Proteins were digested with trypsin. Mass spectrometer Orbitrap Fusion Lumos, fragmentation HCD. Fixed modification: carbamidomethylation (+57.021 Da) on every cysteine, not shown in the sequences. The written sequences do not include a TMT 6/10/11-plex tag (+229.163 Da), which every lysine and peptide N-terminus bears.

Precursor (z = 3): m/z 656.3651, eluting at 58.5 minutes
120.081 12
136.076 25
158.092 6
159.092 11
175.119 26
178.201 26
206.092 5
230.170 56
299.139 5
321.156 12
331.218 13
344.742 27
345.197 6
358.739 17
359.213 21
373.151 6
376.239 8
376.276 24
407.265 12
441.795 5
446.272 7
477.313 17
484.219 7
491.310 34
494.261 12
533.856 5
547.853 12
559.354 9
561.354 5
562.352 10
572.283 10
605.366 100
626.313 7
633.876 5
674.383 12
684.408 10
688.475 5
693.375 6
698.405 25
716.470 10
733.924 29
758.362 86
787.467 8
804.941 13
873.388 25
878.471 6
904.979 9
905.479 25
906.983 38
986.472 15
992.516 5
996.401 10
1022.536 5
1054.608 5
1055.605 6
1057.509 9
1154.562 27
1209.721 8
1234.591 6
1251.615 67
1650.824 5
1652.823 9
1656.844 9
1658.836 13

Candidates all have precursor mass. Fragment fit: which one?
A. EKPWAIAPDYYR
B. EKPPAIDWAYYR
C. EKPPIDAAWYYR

EKPPAIDWAYYR, labeled B.

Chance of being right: 99%
Matched peaks:
605.366: b7^2
758.362: y5
1251.615: y10
230.170: tag ion
491.310: b5^2
733.924: b9^2
1154.562: y9
175.119: y1
136.076: Imm-Y
698.405: b8^2
873.388: y6
359.213: b1
358.739: b2^2
986.472: y7
804.941: y11^2
331.218: a1
407.265: b3^2
494.261: int(PPAID)
321.156: y2-NH3
547.853: b6^2
159.092: Imm-W
716.470: b2
572.283: y4
1057.509: y8
1209.721: b7
484.219: y3-NH3
626.313: y10^2
158.092: y1-NH3
1234.591: y10-NH3
373.151: int(DWA)
688.475: a2